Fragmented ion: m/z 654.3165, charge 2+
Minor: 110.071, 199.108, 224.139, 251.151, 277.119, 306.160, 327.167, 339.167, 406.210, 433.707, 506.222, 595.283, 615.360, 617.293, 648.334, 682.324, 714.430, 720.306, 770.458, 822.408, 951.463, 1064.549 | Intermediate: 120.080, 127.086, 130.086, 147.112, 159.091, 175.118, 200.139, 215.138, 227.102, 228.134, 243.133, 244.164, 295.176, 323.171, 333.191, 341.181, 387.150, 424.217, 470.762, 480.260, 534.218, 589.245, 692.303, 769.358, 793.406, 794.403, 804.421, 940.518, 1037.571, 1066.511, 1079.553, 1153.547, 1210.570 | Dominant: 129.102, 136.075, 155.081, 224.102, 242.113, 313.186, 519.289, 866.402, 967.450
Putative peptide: PGSVTPSSDFWK [99%]
Calculated mass: 1306.6194 Da | Error: -0.7 ppm | Cleavages seen: 10 of 11 | Species: Homo sapiens
Identified fragments: 866.402 (y7) | 242.113 (b3) | 155.081 (b2) | 967.450 (y8) | 313.186 (a4) | 224.102 (b3-H2O) | 129.102 (y1-H2O) | 159.091 (imm W) | 1210.570 (y11) | 147.112 (y1) | 387.150 (PSSD internal) | 120.080 (imm F) | 424.217 (b5-H2O) | 480.260 (y3) | 534.218 (PSSDF internal) | 333.191 (y2) | 130.086 (y1-NH3) | 323.171 (b4-H2O) | 341.181 (b4) | 1066.511 (y9) | 1153.547 (y10) | 127.086 (a2) | 595.283 (y4) | 199.108 (TP internal) | 433.707 (y7²⁺) | 682.324 (y5)

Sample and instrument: Organism: Homo sapiens. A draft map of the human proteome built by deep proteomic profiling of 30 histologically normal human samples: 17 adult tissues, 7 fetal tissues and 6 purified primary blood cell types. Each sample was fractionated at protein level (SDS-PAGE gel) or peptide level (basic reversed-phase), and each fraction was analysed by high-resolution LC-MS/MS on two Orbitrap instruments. Proteolysis was carried out with trypsin. Fragmentation method: HCD.